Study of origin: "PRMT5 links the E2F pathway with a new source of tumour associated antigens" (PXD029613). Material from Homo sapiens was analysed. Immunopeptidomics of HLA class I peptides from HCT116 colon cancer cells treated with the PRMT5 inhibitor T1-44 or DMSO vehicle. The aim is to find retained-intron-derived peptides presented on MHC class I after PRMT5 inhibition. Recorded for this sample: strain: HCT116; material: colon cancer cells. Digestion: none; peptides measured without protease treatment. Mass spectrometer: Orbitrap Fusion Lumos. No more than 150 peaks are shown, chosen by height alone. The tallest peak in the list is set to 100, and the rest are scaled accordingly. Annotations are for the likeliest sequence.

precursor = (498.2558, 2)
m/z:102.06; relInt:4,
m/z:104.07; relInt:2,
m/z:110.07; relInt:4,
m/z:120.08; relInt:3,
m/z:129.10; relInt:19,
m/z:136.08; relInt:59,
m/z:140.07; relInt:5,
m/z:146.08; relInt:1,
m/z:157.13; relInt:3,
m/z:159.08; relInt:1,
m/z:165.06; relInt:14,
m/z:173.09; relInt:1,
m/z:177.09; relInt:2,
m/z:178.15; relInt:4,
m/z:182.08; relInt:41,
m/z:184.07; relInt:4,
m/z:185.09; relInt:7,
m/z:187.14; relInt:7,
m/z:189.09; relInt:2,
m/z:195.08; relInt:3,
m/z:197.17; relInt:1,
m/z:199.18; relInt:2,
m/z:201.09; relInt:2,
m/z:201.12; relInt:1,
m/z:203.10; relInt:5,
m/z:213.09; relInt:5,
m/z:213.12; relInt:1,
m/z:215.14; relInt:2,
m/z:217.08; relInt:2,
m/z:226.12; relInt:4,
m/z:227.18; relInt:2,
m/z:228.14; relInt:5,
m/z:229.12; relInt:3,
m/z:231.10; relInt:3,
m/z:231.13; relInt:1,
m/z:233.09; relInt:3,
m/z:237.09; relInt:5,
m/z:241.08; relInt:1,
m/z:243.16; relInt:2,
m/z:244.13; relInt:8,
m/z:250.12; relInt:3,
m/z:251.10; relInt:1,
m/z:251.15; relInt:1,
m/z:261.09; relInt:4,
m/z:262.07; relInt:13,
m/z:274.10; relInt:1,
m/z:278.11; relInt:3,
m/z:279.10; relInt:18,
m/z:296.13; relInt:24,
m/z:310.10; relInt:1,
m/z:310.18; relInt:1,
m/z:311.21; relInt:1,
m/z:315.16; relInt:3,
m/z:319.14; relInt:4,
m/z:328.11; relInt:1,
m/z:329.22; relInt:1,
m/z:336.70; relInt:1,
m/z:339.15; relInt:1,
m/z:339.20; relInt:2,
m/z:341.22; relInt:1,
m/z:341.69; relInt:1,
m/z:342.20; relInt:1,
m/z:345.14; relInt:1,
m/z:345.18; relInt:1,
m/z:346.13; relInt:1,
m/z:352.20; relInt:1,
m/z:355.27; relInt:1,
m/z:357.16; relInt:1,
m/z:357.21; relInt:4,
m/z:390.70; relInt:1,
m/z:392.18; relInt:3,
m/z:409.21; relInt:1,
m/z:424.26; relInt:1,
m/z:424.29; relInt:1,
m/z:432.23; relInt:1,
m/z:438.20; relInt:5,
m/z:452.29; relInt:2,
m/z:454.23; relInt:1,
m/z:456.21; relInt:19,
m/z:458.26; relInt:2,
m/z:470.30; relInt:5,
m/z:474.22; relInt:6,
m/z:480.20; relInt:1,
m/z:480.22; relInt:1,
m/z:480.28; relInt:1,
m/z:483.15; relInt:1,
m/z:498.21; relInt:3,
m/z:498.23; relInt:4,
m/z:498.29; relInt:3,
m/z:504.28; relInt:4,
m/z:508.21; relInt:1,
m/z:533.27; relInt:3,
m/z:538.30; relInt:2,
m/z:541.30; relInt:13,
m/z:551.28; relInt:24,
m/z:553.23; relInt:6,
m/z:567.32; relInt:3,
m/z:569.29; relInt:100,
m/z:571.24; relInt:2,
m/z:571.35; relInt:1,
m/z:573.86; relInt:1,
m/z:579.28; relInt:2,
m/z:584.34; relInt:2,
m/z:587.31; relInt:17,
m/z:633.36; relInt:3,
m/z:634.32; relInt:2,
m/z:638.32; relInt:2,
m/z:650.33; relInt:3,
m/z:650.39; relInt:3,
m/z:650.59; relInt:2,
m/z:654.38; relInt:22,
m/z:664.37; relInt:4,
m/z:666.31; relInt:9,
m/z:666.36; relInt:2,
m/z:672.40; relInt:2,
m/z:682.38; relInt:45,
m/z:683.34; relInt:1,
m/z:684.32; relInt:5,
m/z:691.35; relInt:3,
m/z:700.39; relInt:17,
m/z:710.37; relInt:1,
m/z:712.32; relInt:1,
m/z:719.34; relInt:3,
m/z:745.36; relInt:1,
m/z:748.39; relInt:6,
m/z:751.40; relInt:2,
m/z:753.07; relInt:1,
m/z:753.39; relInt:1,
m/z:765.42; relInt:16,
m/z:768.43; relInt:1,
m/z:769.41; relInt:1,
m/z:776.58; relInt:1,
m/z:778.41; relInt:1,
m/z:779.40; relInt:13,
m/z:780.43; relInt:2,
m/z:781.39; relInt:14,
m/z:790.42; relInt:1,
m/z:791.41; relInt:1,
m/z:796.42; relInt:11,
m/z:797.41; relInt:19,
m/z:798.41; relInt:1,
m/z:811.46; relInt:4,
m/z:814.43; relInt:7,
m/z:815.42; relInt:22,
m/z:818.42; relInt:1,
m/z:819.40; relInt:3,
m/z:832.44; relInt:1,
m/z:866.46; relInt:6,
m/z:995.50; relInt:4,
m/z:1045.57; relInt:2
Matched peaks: 102.06 a1, 136.08 imm. Y, 182.08 y1, 189.09 int. TD-CO, 199.18 int. II-CO, 203.10 a2, 213.09 b2-H2O, 217.08 int. TD, 227.18 int. II, 228.14 int. IN, 231.10 b2, 244.13 int. DK, 278.11 y2-H2O, 279.10 y2-NH3, 296.13 y2, 328.11 b3-H2O, 341.22 int. IIN, 341.69 b6-H2O^2, 345.18 int. TDK, 346.13 b3, 355.27 int. KII, 357.21 int. DKI, 392.18 y3-NH3, 409.21 y3, 456.21 b4-H2O, 458.26 int. TDKI, 470.30 int. DKII, 474.22 b4, 504.28 y4-H2O, 569.29 b5-H2O, 587.31 b5, 633.36 y5-NH3, 650.39 y5, 672.40 a6, 682.38 b6-H2O, 700.39 b6, 748.39 y6-NH3, 765.42 y6, 796.42 b7-H2O, 797.41 b7-NH3, 798.41 b7-NH3 isotope, 814.43 b7, 866.46 y7
Top hit: ETDKIINY
Probability: 99%
Modified residues: none
Formula: C44H70N10O16
Theoretical neutral mass: 994.4971 Da
Share of listed intensity explained: 57%
Bonds covered: 7 of 7
Source protein: Nuclear receptor coactivator 5 (NCOA5, Q9HCD5)
Protein positions: 359-366
Taxon: Homo sapiens
Precursor neutral mass: 994.497 Da